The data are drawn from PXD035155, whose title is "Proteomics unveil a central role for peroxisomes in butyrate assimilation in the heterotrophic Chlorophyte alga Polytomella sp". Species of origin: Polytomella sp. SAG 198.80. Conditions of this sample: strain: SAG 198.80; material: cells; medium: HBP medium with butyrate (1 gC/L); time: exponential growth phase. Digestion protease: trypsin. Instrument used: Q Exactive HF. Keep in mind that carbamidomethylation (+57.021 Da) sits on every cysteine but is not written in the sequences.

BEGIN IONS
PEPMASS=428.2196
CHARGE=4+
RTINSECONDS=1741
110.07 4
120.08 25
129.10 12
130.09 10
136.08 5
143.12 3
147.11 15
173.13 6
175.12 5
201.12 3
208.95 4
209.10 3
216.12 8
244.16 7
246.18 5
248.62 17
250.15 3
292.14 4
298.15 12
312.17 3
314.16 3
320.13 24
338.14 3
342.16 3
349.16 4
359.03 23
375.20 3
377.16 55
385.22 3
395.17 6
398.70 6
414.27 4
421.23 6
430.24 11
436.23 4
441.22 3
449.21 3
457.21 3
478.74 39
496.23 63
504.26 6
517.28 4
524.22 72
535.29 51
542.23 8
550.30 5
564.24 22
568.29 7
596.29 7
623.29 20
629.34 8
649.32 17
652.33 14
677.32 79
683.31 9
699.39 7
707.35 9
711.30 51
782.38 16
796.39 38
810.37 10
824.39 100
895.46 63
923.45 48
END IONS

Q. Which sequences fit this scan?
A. EAHGFVLDRYEFVK, probability 0.99

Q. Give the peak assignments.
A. y1 at 147.11, y2 at 246.18, y6^2 at 421.23, y7^2 at 478.74, y8^2 at 535.29, b3 at 338.14, b4 at 395.17, b5 at 542.23, b13^2 at 782.38, y1-18 at 129.10, y1-17 at 130.09, b3-18 at 320.13, b4-18 at 377.16, b5-18 at 524.22, b6-18 at 623.29, b9-18^2 at 504.26, LDR internal at 385.22, HGFV internal at 441.22, RYE internal at 449.21, DRYE internal at 564.24, imm. H at 110.07, imm. F at 120.08, imm. Y at 136.08

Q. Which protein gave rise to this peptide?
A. Peptidase M16C associated domain-containing protein (PPAR00522_LOCUS9096, A0A7S0UVG3, Polytomella parva), residues 125 to 138.

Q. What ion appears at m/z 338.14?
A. You are looking at b3 at m/z 338.14, which corresponds to the first 3 residues (EAH), charge 1+.